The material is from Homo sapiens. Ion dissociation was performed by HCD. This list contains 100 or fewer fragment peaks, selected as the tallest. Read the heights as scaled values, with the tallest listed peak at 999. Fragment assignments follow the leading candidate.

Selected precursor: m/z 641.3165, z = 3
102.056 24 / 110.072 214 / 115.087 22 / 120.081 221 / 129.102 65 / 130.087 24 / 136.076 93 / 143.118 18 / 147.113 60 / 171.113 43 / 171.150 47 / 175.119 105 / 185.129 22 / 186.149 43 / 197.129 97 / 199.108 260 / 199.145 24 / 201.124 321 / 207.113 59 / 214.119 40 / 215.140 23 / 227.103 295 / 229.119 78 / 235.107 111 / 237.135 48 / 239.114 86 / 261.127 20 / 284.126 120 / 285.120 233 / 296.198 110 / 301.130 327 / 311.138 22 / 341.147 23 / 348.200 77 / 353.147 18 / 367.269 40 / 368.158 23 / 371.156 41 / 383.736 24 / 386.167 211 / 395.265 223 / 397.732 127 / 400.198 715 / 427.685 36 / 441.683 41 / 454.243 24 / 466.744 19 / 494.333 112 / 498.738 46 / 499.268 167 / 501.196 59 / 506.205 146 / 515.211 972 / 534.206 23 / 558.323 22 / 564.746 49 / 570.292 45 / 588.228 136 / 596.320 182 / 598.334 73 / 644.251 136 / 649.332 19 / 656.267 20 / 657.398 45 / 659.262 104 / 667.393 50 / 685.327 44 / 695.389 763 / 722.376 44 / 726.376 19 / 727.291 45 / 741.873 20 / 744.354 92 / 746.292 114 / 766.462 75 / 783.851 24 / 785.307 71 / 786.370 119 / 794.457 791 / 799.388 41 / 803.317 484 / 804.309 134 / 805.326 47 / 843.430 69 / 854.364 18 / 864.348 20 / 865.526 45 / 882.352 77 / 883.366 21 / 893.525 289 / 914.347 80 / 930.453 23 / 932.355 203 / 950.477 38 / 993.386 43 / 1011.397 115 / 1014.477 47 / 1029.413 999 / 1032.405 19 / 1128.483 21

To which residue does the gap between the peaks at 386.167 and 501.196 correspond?
That is a gap of 115.029, so it matches aspartate (D) (residue mass 115.027).

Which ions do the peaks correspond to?
m/z 285.120: y2
m/z 386.167: y3
m/z 501.196: y4
m/z 588.228: y5
m/z 659.262: y6
m/z 746.292: y7
m/z 803.317: y8
m/z 932.355: y9
m/z 1029.413: y10
m/z 515.211: y10^2
m/z 1128.483: y11
m/z 564.746: y11^2
m/z 301.130: b2
m/z 400.198: b3
m/z 596.320: b5
m/z 695.389: b6
m/z 348.200: b6^2
m/z 794.457: b7
m/z 397.732: b7^2
m/z 893.525: b8
m/z 368.158: y3-H2O
m/z 785.307: y8-H2O
m/z 914.347: y9-H2O
m/z 1011.397: y10-H2O
m/z 506.205: y10-H2O^2
m/z 667.393: a6
m/z 766.462: a7
m/z 865.526: a8
m/z 171.150: int VV-CO
m/z 197.129: int VP
m/z 199.108: int PE-CO
m/z 199.145: int VV
m/z 227.103: int PE
m/z 237.135: int HV
m/z 239.114: int TH
m/z 284.126: int PEG
m/z 296.198: int VPV
m/z 371.156: int PEGS
m/z 395.265: int VPVV
m/z 494.333: int PVVVV
m/z 102.056: Imm-E
m/z 110.072: Imm-H
m/z 136.076: Imm-Y

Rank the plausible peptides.
YHVPVVVVPEGSASDTHE [secure]

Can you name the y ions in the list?
y2, y3, y4, y5, y6, y7, y8, y9, y10 and y11.

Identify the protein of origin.
Dolichyl-diphosphooligosaccharide--protein glycosyltransferase subunit 2 (RPN2, P04844), residues 267 to 284.